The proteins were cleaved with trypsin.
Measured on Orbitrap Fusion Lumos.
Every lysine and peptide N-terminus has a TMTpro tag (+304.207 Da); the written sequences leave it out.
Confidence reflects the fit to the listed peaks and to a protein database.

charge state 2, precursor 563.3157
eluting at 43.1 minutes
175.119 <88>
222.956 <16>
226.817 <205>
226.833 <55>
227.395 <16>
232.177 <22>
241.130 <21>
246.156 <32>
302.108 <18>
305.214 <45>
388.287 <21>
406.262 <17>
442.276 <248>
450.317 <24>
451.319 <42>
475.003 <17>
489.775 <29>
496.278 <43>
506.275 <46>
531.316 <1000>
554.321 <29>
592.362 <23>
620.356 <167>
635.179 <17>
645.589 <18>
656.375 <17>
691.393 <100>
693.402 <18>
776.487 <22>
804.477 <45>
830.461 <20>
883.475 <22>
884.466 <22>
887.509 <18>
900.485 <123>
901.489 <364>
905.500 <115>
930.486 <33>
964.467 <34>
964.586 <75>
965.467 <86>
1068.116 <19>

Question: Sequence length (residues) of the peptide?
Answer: Its length is 7 residues.

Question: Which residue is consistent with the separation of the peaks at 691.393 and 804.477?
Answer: The match is leucine or isoleucine (L/I): gap 113.084, residue mass 113.084.

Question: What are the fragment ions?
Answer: 531.316 (p-64^2+), 442.276 (y4-64), 620.356 (b3), 691.393 (b4), 175.119 (y1), 506.275 (y4), 804.477 (b5), 305.214 (cleaved tag), 592.362 (a3), 776.487 (a5), 887.509 (b6-64), 656.375 (y6-64), 406.262 (b1)

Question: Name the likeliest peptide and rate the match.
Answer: TVDALM[+15.9949]R
Probability: 0.98

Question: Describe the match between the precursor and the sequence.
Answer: m/z calculated: 563.3165. Resulting error: -1.4 ppm.

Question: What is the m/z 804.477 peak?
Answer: The signal at m/z 804.477 is annotated b5: the first 5 residues (TVDAL), charge 1+.

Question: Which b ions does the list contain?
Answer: b1, b3, b4 and b5.